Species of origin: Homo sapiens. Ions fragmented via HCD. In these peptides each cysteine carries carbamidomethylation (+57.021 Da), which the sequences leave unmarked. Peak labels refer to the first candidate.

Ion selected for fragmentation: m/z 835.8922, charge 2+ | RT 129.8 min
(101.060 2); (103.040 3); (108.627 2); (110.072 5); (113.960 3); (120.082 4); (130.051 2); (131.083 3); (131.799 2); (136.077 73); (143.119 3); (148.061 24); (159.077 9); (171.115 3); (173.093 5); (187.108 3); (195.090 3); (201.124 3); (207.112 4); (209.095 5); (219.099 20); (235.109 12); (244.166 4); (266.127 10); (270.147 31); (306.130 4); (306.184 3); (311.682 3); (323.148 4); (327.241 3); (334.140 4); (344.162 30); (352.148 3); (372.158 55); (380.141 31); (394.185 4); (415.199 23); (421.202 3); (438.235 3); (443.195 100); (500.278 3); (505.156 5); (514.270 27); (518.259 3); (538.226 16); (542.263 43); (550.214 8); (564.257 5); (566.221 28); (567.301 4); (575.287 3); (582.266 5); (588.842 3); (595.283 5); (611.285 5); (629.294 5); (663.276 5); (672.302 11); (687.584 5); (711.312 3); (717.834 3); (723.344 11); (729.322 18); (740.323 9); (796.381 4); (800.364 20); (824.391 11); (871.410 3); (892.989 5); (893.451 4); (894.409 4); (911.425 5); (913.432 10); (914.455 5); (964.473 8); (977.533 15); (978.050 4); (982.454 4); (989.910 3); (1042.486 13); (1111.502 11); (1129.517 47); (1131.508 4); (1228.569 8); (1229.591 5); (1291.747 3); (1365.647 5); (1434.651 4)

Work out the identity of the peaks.
110.072 = imm(H), 130.051 = y(1)-H2O, 131.083 = internal-SA-CO, 136.077 = imm(Y), 143.119 = internal-AV-CO, 148.061 = y(1), 159.077 = internal-SA, 171.115 = internal-AV, 187.108 = internal-VS, 195.090 = internal-GH, 207.112 = internal-YA-CO, 209.095 = b(2), 219.099 = y(2), 235.109 = internal-YA, 266.127 = internal-HQ, 306.130 = y(3), 323.148 = internal-GHQ, 344.162 = a(3), 372.158 = b(3), 394.185 = internal-AGHQ, 415.199 = a(4), 443.195 = b(4), 514.270 = a(5), 542.263 = b(5), 611.285 = b(6)-H2O, 629.294 = b(6), 672.302 = y(6), 711.312 = y(7)-H2O, 717.834 = b(14)-H2O^2, 723.344 = y(14)-NH3^2, 729.322 = y(7), 740.323 = b(7)-H2O, 800.364 = y(8), 871.410 = b(8), 913.432 = y(9), 982.454 = b(10)-NH3, 1042.486 = y(10), 1111.502 = y(11)-H2O, 1129.517 = y(11), 1228.569 = y(12), 1365.647 = b(13), 1434.651 = b(14)-H2O

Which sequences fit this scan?
(pyro)-QPYAVSELAGHQTSAE, probability 0.99